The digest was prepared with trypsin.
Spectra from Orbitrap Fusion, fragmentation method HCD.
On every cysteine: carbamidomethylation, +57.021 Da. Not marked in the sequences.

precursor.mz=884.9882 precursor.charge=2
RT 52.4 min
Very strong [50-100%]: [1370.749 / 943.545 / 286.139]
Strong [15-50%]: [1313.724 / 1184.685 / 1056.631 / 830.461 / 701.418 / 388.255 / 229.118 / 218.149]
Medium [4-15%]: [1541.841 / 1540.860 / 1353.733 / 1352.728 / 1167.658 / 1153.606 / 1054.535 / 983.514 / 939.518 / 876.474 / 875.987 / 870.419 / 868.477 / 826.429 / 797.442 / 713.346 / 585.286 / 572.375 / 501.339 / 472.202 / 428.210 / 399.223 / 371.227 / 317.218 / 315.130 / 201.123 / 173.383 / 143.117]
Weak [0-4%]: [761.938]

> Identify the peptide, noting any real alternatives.
1) DLGIGEQLLEEAIAVAK (confidence 0.99)

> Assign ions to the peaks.
y2 (218.149), y3 (317.218), y4 (388.255), y5 (501.339), y6 (572.375), y7 (701.418), y8 (830.461), y9 (943.545), y10 (1056.631), y11 (1184.685), y12 (1313.724), y13 (1370.749), y15 (1540.860), b2 (229.118), b3 (286.139), b4 (399.223), b6 (585.286), b7 (713.346), b8 (826.429), b9 (939.518), y4-NH3 (371.227), y11-NH3 (1167.658), y13-H2O (1352.728), y13-NH3 (1353.733), a2 (201.123), precursor-H2O++ (875.987), precursor-NH3++ (876.474), int. GEQ (315.130), int. IGEQ (428.210)

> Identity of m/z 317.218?
For m/z 317.218, the assignment is y3: the last 3 residues (VAK), charge 1+.

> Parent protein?
Acetyltransferase (GNAT) family protein (FEAC_02530, A0A0D8FXL3), residues 63 to 79.

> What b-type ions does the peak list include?
b2, b3, b4, b6, b7, b8 and b9.

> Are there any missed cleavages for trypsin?
No missed cleavages.